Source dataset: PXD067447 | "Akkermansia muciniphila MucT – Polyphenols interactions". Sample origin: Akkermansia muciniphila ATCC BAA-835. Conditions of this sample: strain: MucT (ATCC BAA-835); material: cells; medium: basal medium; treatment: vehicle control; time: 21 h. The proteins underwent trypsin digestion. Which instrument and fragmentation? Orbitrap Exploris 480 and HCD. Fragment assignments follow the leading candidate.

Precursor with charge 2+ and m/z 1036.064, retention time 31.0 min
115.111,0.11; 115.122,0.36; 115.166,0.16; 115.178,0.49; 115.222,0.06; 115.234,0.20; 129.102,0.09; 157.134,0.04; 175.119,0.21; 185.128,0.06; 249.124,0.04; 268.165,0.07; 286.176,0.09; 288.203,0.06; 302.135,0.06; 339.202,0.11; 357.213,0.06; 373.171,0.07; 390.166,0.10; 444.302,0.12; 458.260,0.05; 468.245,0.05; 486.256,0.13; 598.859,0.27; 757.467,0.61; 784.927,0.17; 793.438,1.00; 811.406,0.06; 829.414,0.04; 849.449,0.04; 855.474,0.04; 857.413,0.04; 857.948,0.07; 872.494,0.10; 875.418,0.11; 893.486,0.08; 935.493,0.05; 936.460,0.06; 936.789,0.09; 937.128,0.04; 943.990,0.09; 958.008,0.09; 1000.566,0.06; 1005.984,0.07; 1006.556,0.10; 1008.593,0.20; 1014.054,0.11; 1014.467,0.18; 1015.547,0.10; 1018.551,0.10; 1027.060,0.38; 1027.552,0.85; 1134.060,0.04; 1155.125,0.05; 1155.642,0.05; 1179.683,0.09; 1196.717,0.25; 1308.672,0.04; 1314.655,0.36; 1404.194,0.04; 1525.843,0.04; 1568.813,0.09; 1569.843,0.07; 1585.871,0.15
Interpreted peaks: 175.119 y1 +R | 288.203 y2 +L | 444.302 y3 +R | 757.467 y6 +LAE | 872.494 y7 +D | 1196.717 y10 +PVK | 598.859 y10++ | 1585.871 y13 +PYE | 793.438 y13++ | 893.486 y15++ +AE | 185.128 b2 +AL | 286.176 b3 +T | 357.213 b4 +A | 486.256 b5 +E | 875.418 b8 +PYE | 1314.655 b12 | 855.474 y7-NH3 | 1179.683 y10-NH3 | 784.927 y13-NH3++ | 849.449 y14-NH3++ | 935.493 y16-NH3++ | 268.165 b3-H2O | 339.202 b4-H2O | 468.245 b5-H2O | 157.134 a2 | 458.260 a5 | 1027.060 parent-H2O++ | 1027.552 parent-NH3++ | 302.135 internal TAE | 390.166 internal EPY
Hits:
1. ALTAEPYEPVKDLAERLR: 99%
PTMs: none
Molecular formula: C92H151N25O29
Bonds covered: 10 of 17
Protein match: Putative lipoprotein (Amuc_2001, B2UP41)
Measured neutral mass: 2070.113 Da